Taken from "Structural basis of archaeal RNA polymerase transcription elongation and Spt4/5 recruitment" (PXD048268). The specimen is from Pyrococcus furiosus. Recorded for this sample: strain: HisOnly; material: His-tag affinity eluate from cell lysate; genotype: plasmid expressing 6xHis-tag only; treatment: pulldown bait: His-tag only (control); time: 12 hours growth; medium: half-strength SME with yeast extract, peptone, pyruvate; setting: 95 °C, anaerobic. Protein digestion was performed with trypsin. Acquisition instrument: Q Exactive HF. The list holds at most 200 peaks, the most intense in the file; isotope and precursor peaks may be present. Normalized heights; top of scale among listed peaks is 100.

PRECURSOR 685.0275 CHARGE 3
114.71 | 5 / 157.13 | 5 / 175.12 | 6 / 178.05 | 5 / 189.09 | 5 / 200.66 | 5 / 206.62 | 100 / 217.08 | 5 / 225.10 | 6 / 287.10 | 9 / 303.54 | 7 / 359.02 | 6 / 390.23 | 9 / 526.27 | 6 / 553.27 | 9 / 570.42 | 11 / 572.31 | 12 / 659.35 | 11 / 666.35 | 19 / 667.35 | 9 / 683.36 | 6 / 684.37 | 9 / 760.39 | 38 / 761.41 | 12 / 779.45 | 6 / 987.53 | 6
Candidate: SHTINLIASENITSPSVNR - very high, 99%
Elemental formula: C86H145N27O31
Mass error: +0.3 ppm
Matched intensity: 40%
Bonds covered: 9 of 18
Source protein: Serine hydroxymethyltransferase (glyA, Q8U039)
Location: 22-40
Taxon: Pyrococcus furiosus
Neutral mass: 2052.061 Da
Marked peaks:
- y(1), 175.12
- b(2), 225.10
- b(7)++, 390.23
- b(5), 553.27
- y(5), 572.31
- y(6), 659.35
- b(6), 666.35
- b(6) M+1, 667.35
- y(7), 760.39
- b(7), 779.45
- y(9), 987.53